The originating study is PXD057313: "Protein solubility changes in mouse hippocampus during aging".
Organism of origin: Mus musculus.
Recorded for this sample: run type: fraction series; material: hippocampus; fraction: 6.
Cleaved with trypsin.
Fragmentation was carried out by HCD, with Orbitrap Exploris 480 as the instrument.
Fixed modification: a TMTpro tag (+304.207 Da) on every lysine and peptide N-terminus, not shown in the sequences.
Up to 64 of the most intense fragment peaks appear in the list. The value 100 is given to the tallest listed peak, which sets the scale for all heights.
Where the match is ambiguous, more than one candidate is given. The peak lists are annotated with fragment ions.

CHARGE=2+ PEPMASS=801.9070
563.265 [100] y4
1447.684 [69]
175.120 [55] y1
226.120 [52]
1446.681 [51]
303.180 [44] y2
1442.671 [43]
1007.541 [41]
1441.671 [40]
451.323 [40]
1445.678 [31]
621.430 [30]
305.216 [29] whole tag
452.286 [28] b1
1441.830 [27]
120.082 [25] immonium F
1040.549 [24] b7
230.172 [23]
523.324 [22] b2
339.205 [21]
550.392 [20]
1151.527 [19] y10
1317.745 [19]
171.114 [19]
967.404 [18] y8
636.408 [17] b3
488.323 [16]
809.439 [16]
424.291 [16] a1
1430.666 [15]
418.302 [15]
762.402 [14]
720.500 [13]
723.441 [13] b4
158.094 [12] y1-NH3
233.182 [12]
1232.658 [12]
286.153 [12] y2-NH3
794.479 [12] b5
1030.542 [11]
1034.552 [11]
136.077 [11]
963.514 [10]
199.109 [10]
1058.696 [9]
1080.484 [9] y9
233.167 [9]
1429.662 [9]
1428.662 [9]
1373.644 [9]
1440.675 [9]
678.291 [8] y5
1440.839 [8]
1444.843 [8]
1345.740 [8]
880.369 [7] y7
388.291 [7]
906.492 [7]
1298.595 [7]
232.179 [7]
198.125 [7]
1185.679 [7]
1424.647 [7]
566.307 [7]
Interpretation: FALSAMDMEQR, confident
PTMs: only the fixed ones | Elemental formula: C62[13C]7H112N16[15N]2O21S2 | Theoretical neutral mass: 1601.7866 Da | Intensity explained: 36% | Cleavages seen: 9 of 10 | Protein's organism: Mus musculus | Precursor neutral mass: 1601.799 Da